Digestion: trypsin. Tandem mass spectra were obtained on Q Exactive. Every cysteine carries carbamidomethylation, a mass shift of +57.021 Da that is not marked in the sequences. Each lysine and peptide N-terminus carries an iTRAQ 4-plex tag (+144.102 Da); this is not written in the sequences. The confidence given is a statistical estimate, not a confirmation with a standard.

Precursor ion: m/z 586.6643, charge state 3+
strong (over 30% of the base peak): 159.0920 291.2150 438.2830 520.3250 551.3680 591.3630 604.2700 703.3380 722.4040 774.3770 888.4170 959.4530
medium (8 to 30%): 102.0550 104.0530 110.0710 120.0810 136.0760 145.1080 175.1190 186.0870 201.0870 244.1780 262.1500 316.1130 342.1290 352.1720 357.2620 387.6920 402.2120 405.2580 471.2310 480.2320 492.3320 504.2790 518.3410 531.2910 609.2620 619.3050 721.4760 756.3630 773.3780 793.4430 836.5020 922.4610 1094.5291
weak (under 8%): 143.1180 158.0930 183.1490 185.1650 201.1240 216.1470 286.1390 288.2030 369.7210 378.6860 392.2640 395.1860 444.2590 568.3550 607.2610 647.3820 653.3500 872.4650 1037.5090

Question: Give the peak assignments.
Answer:
y1: 291.2150
y2: 438.2830
y3: 551.3680
y5: 721.4760
y6: 836.5020
b1: 244.1780
b2: 357.2620
b3: 520.3250
b4: 591.3630
b5: 722.4040
b6: 793.4430
b8: 1037.5090
b9: 1094.5291
a3: 492.3320
internal DGL: 286.1390
internal AED: 316.1130
imm(E): 102.0550
imm(M): 104.0530
imm(F): 120.0810
imm(Y): 136.0760
tag ion: 145.1080

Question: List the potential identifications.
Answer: VIYAMAEDGLLFK (confidence 0.99)

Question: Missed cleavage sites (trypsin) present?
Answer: There are none.

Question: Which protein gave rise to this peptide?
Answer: High affinity cationic amino acid transporter 1 (Slc7a1, Q09143), residues 354 to 366; the same sequence is also encoded elsewhere (other genes: 2).